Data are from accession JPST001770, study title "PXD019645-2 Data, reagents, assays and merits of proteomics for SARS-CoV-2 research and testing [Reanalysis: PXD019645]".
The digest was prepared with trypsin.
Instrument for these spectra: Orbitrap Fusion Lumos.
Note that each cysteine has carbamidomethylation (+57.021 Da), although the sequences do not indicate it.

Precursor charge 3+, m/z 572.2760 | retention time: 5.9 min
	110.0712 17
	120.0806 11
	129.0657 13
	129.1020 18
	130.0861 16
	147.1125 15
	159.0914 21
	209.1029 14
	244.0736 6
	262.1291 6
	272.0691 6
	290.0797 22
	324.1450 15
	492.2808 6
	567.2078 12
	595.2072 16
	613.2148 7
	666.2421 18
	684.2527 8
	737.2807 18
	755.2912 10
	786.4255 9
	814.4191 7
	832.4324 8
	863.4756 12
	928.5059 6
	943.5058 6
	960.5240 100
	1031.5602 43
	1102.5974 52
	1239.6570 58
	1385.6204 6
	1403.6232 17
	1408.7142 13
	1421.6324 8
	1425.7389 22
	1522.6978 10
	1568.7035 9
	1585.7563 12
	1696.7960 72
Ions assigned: y(1) (147.1125) | y(4) (492.2808) | y(7) (863.4756) | y(8) (960.5240) | y(9) (1031.5602) | y(10) (1102.5974) | y(11) (1239.6570) | y(12) (1425.7389) | y(13) (1585.7563) | b(2) (290.0797) | b(4) (613.2148) | b(5) (684.2527) | b(6) (755.2912) | b(12) (1421.6324) | b(13) (1568.7035) | y(1)-H2O (129.1020) | y(1)-NH3 (130.0861) | y(8)-NH3 (943.5058) | y(12)-NH3 (1408.7142) | b(2)-H2O (272.0691) | b(4)-H2O (595.2072) | b(5)-H2O (666.2421) | b(6)-H2O (737.2807) | b(12)-H2O (1403.6232) | HA internal (209.1029) | WH internal (324.1450) | immonium H (110.0712) | immonium F (120.0806) | immonium W (159.0914)
Interpretation: ECWHAAPSQRPTFK
Confidence in the match: high, 99%
Precursor error: +0.9 ppm; Intensity explained: 79%; Cleavages seen: 10 of 13; Observed mass: 1713.806 Da; Residues whose order the peaks leave open: S8-R10, P11-T12